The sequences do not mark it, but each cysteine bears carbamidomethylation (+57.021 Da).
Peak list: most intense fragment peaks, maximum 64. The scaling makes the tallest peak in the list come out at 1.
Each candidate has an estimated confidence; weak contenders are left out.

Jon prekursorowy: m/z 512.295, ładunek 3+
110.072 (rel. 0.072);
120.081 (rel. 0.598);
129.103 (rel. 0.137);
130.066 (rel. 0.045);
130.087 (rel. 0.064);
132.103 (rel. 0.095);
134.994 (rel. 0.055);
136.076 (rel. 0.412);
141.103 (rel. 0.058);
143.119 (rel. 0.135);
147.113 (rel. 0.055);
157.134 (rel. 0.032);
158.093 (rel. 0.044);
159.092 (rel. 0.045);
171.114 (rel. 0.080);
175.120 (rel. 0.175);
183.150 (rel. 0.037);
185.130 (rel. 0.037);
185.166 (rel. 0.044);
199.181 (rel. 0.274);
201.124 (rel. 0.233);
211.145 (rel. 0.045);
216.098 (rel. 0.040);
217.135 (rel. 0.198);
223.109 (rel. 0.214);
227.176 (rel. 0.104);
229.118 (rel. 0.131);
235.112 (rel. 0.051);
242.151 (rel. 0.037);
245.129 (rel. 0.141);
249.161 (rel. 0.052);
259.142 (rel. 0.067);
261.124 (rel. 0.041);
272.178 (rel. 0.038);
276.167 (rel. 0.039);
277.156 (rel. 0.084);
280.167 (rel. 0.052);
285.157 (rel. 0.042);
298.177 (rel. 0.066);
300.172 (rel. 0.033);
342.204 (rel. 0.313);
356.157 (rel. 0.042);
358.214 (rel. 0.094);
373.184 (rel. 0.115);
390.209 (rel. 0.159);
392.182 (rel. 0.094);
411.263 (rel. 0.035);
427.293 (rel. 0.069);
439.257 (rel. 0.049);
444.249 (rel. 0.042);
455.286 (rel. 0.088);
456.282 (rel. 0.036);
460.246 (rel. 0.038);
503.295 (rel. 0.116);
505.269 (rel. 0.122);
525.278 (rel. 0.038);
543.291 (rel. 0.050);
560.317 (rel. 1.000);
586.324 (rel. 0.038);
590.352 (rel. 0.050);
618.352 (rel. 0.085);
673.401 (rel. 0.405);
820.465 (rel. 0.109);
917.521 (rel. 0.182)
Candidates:
1. LLDIYPFLGINTR	99%
Formula: C73H115N17O19; Intensity explained: 78%; Cleavages seen: 11 of 12; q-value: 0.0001; From protein: Amidohydrolase (KsCSTR_08220, Q1PZA6); Protein positions: 264-276; Protein's organism: Kuenenia stuttgartiensis; Order not shown by the fragments: none
Matched peaks:
* 120.081 = imm(F)
* 136.076 = imm(Y)
* 143.119 = int(LG-CO)
* 158.093 = y1-NH3
* 171.114 = int(LG)
* 175.120 = y1
* 199.181 = a2
* 201.124 = int(LD-CO)
* 216.098 = int(NT)
* 217.135 = int(PF-CO)
* 227.176 = b2
* 229.118 = int(LD)
* 245.129 = int(PF)
* 249.161 = int(IY-CO)
* 259.142 = y2-NH3
* 261.124 = int(YP)
* 276.167 = y2
* 277.156 = int(IY)
* 285.157 = int(GIN)
* 342.204 = b3
* 358.214 = int(PFL)
* 373.184 = y3-NH3
* 390.209 = y3
* 392.182 = int(DIY)
* 427.293 = a4
* 455.286 = b4
* 503.295 = y4
* 505.269 = int(LDIY)
* 543.291 = y5-NH3
* 560.317 = y5
* 590.352 = a5
* 618.352 = b5
* 673.401 = y6
* 820.465 = y7
* 917.521 = y8

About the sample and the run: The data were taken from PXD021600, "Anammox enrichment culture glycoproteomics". Species listed for the study: Candidatus Kuenenia stuttgartensis and Candidatus Brocadia sapporoensis. Experimental condition: material: enrichment culture biomass. Proteolytic enzyme: trypsin. The measurements used Q Exactive as the mass spectrometer and HCD for fragmentation.